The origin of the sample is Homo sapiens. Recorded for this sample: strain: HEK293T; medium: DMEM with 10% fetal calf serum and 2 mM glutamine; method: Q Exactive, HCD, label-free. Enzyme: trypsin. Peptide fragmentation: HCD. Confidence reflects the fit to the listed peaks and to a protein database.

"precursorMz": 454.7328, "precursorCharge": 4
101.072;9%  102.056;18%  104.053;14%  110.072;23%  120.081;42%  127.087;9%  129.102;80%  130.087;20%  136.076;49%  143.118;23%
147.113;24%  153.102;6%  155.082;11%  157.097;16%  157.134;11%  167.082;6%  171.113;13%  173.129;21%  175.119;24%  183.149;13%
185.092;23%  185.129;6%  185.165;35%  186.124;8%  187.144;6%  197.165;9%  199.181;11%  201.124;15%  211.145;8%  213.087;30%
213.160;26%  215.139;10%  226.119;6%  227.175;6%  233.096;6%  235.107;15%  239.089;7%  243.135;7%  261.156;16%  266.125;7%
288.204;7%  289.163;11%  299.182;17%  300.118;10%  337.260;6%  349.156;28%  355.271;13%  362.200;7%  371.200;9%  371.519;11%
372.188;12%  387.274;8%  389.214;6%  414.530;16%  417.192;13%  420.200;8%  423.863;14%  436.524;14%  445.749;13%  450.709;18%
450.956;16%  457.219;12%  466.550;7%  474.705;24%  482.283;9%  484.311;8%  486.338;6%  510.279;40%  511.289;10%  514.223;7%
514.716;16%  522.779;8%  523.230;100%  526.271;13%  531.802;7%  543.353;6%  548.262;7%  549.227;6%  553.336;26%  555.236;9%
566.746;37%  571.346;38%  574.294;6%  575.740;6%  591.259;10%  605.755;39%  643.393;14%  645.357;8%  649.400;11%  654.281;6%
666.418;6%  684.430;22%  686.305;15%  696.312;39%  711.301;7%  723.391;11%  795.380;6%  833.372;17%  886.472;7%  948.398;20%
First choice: KLIESLSPDFC(cam)HQNK
Estimated confidence: almost certain, 99%
Modifications: carbamidomethylation on C11; Formula: C79H126N22O25S; Bond coverage: 12 of 14; From protein: WD repeat and coiled-coil-containing protein (WDCP, Q9H6R7); Residues: 462-476; Protein's organism: Homo sapiens; Residues whose order the peaks leave open: K1-I3
Peaks accounted for:
y1 147.113
y2 261.156
y3 389.214
y4 526.271
y5 686.305
y6 833.372
y6²⁺ 417.192
y7 948.398
y7²⁺ 474.705
y8²⁺ 523.230
y8³⁺ 349.156
y9²⁺ 566.746
b3 355.271
b4 484.311
b5 571.346
b6 684.430
y1-H2O 129.102
y1-NH3 130.087
y3-NH3 372.188
y8-H2O²⁺ 514.223
y8-NH3²⁺ 514.716
b3-H2O 337.260
b5-H2O 553.336
b6-H2O 666.418
a5 543.353
internal-SPD 300.118
imm Q 101.072
imm E 102.056
imm H 110.072
imm F 120.081